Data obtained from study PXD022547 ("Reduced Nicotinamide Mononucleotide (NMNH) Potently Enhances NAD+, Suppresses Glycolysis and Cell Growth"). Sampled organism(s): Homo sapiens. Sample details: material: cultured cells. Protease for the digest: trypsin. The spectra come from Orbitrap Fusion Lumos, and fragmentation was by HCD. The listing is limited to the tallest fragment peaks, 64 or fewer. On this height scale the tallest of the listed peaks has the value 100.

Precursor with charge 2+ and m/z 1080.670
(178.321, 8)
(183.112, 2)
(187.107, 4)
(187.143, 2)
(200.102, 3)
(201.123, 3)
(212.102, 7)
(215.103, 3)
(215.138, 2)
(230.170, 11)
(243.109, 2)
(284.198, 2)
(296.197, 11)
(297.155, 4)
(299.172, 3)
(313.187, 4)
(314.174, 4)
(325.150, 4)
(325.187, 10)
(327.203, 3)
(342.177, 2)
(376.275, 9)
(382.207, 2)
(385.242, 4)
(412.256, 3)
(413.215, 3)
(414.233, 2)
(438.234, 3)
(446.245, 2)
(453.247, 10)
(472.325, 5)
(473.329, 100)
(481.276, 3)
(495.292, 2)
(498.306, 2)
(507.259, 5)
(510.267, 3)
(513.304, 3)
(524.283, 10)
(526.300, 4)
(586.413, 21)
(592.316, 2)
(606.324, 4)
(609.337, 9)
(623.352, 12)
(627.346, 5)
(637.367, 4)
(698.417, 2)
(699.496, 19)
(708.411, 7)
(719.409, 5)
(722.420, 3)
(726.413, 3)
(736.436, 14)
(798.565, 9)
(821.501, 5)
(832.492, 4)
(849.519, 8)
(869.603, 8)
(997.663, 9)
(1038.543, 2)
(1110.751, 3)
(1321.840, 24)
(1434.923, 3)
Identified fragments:
376.275,y(1) +K(tmt)
473.329,y(2) +P
586.413,y(3) +L
699.496,y(4) +L
798.565,y(5) +V
869.603,y(6) +A
997.663,y(7) +Q
1110.751,y(8) +I
1321.840,y(10) +PN
1434.923,y(11) +L
201.123,b(2) +VT
385.242,b(4) +IA
513.304,b(5) +Q
627.346,b(7) +GG
726.413,b(8) +V
183.112,b(2)-18
296.197,b(3)-18
495.292,b(5)-18
609.337,b(7)-18
708.411,b(8)-18
698.417,a(8)
187.143,int. TI-28
200.102,int. AQ
212.102,int. PN
215.138,int. TI
243.109,int. QGG
284.198,int. AVL
299.172,int. QAV
313.187,int. IAQ
325.187,int. LPN
327.203,int. GGVL
342.177,int. QGGV
412.256,int. IQAV
414.233,int. TIAQ
453.247,int. PNIQ
524.283,int. PNIQA
623.352,int. PNIQAV
230.170,whole tag
ID: VTIAQGGVLPNIQAVLLPK(tmt)
Assignment confidence: 0.99
Other contenders: none
Elemental formula: C97[13C]4H175N24[15N]O26; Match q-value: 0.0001; Precursor neutral mass: 2159.325 Da; Order not fixed by the main ion series: V1-T2, I3-A4, P10-N11